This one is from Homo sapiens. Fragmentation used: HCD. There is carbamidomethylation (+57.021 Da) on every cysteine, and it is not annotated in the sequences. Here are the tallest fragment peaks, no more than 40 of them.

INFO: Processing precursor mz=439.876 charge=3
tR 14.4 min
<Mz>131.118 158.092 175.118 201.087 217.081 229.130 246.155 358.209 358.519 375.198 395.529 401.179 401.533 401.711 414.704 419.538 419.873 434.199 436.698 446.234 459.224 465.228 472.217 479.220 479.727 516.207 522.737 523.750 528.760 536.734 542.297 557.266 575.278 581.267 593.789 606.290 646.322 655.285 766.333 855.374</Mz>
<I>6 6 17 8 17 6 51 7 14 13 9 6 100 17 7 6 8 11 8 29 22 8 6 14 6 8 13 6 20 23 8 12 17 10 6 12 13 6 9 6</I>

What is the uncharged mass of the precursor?
That works out to 1316.606 Da: (m/z − 1.00728) × 3.

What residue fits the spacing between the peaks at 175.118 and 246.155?
gap=71.037; residue=alanine (A); residue mass=71.037

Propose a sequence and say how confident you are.
DERDRAEAEAR
Estimated probability: 0.99

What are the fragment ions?
401.533 [y10+++], 246.155 [y2], 446.234 [y4], 536.734 [b9++], 459.224 [y8++], 528.760 [y9-NH3++], 575.278 [y5], 217.081 [a2], 401.711 [y7++], 175.118 [y1], 358.519 [y9+++], 375.198 [y3], 557.266 [y5-H2O], 434.199 [precursor-NH3+++], 436.698 [b7++], 201.087 [int AE], 516.207 [b4], 401.179 [b3], 229.130 [y2-NH3], 158.092 [y1-NH3], 472.217 [b8++]